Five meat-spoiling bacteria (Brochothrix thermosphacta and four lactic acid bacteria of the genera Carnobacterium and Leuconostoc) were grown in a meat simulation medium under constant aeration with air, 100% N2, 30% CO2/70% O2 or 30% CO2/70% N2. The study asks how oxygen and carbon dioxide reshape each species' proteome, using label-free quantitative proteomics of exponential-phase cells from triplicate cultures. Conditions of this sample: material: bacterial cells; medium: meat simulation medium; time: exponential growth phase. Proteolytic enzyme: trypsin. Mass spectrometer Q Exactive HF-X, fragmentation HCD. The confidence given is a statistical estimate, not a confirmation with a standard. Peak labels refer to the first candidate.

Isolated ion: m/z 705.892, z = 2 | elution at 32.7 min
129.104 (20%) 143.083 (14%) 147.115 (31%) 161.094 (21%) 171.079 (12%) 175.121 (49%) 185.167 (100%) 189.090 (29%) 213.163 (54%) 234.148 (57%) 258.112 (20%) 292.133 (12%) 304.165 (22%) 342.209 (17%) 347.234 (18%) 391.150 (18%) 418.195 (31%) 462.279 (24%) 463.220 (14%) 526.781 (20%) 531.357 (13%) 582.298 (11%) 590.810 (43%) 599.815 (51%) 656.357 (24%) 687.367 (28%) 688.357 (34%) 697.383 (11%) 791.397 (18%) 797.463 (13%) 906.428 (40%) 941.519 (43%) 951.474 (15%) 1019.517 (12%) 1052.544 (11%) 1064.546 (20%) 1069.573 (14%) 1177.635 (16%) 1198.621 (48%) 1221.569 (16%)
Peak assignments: 129.104 y1-H2O, 147.115 y1, 185.167 a2, 213.163 b2, 234.148 y2, 258.112 int. EQ, 342.209 b3, 347.234 y3, 526.781 y10-NH3^2, 531.357 y5, 590.810 y11-H2O^2, 599.815 y11^2, 656.357 y12^2, 697.383 p-NH3^2, 797.463 y7, 941.519 y9, 1052.544 y10-NH3, 1064.546 b10, 1069.573 y10, 1177.635 b11, 1198.621 y11
Proposed peptides:
#1 VIEQGSHEALLSK	0.99
Calculated monoisotopic mass: 1409.7514 Da | Matched intensity: 61% | Protein's organism: Leuconostoc gasicomitatum
Likely co-fragmented peptide: STSDIDSQLNSDK [z=2] - 189.090 b2, 391.150 b4, 463.220 y4, 791.397 y7, 906.428 y8, 1019.517 y9, 1221.569 y11